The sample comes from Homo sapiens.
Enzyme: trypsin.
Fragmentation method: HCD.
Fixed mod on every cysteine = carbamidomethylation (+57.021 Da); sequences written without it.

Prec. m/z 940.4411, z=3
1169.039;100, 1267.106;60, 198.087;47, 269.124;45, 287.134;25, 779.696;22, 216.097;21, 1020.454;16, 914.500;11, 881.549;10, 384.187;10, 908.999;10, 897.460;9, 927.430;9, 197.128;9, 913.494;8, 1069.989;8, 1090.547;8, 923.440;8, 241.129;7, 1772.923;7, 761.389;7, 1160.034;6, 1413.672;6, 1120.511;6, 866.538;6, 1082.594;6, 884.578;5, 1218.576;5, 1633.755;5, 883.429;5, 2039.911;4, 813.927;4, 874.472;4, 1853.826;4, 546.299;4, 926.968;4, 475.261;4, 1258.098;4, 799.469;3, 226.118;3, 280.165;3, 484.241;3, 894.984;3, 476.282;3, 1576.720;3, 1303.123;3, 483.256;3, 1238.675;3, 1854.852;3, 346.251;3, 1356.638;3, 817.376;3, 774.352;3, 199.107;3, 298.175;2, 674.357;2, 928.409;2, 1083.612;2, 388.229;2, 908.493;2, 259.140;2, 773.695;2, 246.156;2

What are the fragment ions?
y2	246.156
y4	388.229
y5	475.261
y6	546.299
y7	674.357
y8	761.389
y9	874.472
y11	1090.547
y13	1356.638
y14	1413.672
y15	1576.720
y16	1633.755
y16(2+)	817.376
y18	1853.826
y18(2+)	927.430
y20	2039.911
y20(2+)	1020.454
y21(2+)	1069.989
y22(2+)	1120.511
y23(2+)	1169.039
y24(2+)	1218.576
y25(2+)	1267.106
b2	216.097
b3	287.134
b4	384.187
b5	483.256
y23-H2O(2+)	1160.034
y25-H2O(2+)	1258.098
b2-H2O	198.087
b3-H2O	269.124
a3	259.140
int PV	197.128
int PT	199.107
int VPT-H2O	280.165
int VPT	298.175
int PTVGE	484.241

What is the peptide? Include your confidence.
{"[Carbamyl]-ATAPVPTVGEGYGYGHESELSQASAAAR": "99%"}

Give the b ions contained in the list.
b2, b3, b4 and b5.

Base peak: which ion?
At m/z 1169.039: y23(2+), corresponding to the last 23 residues (PTVGEGYGYGHESELSQASAAAR), charge 2+.